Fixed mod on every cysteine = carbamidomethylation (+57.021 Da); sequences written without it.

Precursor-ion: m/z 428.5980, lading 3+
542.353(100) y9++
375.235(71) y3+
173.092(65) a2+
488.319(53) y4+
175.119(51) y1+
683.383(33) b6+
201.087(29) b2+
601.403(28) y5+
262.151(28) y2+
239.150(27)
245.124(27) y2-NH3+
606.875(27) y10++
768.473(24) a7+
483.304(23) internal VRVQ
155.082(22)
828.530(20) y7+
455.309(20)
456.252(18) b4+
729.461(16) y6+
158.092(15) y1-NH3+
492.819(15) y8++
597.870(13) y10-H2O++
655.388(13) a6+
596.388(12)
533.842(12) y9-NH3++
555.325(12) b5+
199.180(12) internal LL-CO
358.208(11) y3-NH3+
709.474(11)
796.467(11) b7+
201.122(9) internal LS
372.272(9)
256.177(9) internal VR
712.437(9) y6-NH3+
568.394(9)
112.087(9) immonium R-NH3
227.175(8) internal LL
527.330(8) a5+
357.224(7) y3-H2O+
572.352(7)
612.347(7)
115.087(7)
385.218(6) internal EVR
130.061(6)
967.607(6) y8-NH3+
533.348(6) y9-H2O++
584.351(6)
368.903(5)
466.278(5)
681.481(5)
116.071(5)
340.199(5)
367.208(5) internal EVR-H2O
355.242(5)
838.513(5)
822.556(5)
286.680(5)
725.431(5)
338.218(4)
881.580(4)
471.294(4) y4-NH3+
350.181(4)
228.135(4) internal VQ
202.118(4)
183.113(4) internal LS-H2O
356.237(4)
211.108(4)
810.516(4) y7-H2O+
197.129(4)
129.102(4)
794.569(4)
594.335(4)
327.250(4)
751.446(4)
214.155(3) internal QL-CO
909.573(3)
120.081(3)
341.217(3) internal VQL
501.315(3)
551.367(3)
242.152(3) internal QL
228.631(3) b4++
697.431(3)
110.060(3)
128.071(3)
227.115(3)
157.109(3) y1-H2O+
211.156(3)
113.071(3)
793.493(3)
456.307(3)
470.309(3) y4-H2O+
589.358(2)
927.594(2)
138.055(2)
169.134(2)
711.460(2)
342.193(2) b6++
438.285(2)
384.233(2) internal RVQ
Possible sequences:
1. AEVRVQLLLSR	0.99
Mods: none | Elemental formula: C56H102N18O16 | Monoisotopic mass: 1282.7721 Da | Explained intensity: 75%

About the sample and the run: Conditions of this sample: run type: standard. Which fragmentation method? HCD. Origin: chemical peptide synthesis.